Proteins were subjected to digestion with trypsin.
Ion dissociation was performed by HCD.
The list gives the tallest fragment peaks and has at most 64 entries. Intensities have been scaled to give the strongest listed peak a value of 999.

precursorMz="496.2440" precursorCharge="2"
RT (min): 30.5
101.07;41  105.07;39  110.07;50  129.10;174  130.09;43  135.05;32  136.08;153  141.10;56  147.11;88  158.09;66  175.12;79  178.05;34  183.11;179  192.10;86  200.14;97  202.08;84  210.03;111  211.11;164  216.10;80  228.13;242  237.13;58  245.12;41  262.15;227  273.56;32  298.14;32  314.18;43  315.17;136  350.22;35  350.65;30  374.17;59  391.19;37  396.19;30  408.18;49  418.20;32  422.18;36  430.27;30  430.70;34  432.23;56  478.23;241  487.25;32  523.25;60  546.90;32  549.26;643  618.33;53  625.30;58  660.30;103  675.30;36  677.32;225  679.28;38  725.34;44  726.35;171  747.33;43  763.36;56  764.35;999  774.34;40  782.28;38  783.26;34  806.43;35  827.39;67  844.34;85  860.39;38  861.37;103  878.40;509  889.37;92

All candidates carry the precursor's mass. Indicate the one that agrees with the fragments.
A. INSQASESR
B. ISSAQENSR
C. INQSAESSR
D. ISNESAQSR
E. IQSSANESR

Selected: A, INSQASESR. Matched ions (b and y): 10 for A, 5 for B, 7 for C, 6 for D and 5 for E.

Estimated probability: 0.99
Peak assignments: 175.12 [y1] | 262.15 [y2] | 391.19 [y3] | 478.23 [y4] | 549.26 [y5] | 677.32 [y6] | 764.35 [y7] | 878.40 [y8] | 228.13 [b2] | 315.17 [b3] | 158.09 [y1-NH3] | 245.12 [y2-NH3] | 374.17 [y3-NH3] | 660.30 [y6-NH3] | 747.33 [y7-NH3] | 860.39 [y8-H2O] | 861.37 [y8-NH3] | 430.70 [y8-H2O^2+] | 211.11 [b2-NH3] | 298.14 [b3-NH3] | 200.14 [a2] | 202.08 [internal NS] | 216.10 [internal SQ] | 101.07 [imm(Q)]